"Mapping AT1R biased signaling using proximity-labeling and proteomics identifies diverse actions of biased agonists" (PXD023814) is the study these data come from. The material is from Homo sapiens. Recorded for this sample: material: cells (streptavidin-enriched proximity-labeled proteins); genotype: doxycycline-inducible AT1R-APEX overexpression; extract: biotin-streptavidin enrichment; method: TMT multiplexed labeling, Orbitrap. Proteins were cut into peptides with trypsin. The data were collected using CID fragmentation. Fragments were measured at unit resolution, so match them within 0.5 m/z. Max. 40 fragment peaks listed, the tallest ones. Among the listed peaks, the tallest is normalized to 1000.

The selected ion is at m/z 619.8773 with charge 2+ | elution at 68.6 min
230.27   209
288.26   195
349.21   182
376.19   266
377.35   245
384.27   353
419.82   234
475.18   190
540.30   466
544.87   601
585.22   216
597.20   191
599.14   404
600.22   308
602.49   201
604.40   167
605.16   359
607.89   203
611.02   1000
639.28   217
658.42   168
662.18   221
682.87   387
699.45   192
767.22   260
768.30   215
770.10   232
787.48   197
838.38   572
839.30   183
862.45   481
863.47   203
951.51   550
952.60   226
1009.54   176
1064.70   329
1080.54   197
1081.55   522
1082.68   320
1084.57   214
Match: [TMT6plex]-FYVQALLR - 99%
Formula: C57[13C]4H96N13[15N]O13
Mass error: +1.2 ppm
Intensity explained: 42%
Bonds covered: 7 of 7
Species: Homo sapiens
Observed mass: 1237.740 Da
Stretches of unproven order: none
Fragment matches:
288.26  y2
349.21  a1
540.30  b2
611.02  precursor-H2O++
639.28  b3
699.45  y6
767.22  b4
838.38  b5
839.30  b5 isotope
862.45  y7
863.47  y7 isotope
951.51  b6
952.60  b6 isotope
1064.70  b7